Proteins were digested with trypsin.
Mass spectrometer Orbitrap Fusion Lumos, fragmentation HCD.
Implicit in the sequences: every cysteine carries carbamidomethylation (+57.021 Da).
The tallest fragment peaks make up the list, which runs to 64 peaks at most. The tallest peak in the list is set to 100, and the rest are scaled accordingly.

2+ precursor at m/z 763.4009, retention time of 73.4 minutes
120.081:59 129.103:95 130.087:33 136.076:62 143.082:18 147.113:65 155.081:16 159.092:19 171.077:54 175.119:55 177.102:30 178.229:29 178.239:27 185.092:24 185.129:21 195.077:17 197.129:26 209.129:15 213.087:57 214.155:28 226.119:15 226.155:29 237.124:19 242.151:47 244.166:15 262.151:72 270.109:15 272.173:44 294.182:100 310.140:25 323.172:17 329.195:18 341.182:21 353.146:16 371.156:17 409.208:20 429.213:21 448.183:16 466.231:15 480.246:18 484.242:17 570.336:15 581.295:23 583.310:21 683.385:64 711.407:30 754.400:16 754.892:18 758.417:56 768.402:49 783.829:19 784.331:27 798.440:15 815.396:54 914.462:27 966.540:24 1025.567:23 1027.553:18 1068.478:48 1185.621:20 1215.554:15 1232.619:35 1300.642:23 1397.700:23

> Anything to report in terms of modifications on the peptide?
Modifications to report: none.

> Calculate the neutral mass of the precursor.
Taking the proton mass 1.00728 off the m/z and then multiplying by 2 gives 1524.787 Da.

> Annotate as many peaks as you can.
147.113 y1 +K
294.182 y2 +F
409.208 y3 +D
480.246 y4 +A
581.295 y5 +T
815.396 y7 +SF
914.462 y8 +V
1027.553 y9 +L
1185.621 y11 +GT
1300.642 y12 +D
1397.700 y13 +P
226.155 b2 +KP
341.182 b3 +D
711.407 b7
798.440 b8 +S
1232.619 b12
129.103 y1-H2O
130.087 y1-NH3
209.129 b2-NH3
323.172 b3-H2O
754.400 precursor-H2O^2
754.892 precursor-NH3^2
270.109 internal-PDG
371.156 internal-PDGT
484.242 internal-PDGTL
583.310 internal-PDGTLV
120.081 imm. F

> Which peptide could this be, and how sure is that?
1) KPDGTLVSFTADFK (confident, 99%)

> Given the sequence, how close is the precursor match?
The calculated m/z is 763.3985, so the error is +3.2 ppm.

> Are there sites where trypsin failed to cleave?
No, none.

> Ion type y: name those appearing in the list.
y1, y2, y3, y4, y5, y7, y8, y9, y11, y12 and y13.

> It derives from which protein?
Out at first protein homolog (OAF, Q86UD1), residues 63 to 76.